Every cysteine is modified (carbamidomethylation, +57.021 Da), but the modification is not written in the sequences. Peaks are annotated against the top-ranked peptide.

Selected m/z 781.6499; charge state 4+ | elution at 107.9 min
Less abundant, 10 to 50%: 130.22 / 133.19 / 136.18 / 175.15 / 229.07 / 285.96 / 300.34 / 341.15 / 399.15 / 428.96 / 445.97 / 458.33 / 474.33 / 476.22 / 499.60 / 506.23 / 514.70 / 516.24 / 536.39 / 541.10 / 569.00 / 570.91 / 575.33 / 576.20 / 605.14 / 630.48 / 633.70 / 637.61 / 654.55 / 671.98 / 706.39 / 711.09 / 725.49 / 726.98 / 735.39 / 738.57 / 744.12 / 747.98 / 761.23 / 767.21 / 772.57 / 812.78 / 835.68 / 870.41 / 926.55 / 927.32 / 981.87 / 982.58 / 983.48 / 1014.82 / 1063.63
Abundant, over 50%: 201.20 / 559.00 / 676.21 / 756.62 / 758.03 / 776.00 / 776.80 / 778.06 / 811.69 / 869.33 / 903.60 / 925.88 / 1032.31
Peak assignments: 175.15: y1, 201.20: a2, 229.07: b2, 285.96: b3, 761.23: b7, 776.00: y13^2, 811.69: y14^2, 869.33: y15^2, 925.88: y16^2, 981.87: y17^2
Candidate: VEGM(+15.99)PACDWVLIDAGDILVHIFRPEVR [85%] / something unlisted [15%]
Error: +0.8 ppm
Intensity explained: 22%
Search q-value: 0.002
Protein: Ribosomal silencing factor RsfS (rsfS, A0AAX3WRM9)
Order taken from the database: V1-E2, M4-C7, D8-V10, G15-V26

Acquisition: The sample originates from Methylorubrum extorquens PA1. Cells lysed in 8 M urea by sonication, reduced with TCEP, alkylated with iodoacetamide, trypsin-digested, C18-desalted; nanoLC on a 50 cm EASY-Spray C18 column, Orbitrap Fusion DDA top-speed with HCD and ion-trap MS2. Sample conditions: strain: PA1; material: bacterial cells. The sample was digested using trypsin. MS instrument: Orbitrap Fusion | fragmentation: HCD. Low-resolution MS/MS; allow 0.5 m/z on fragment masses.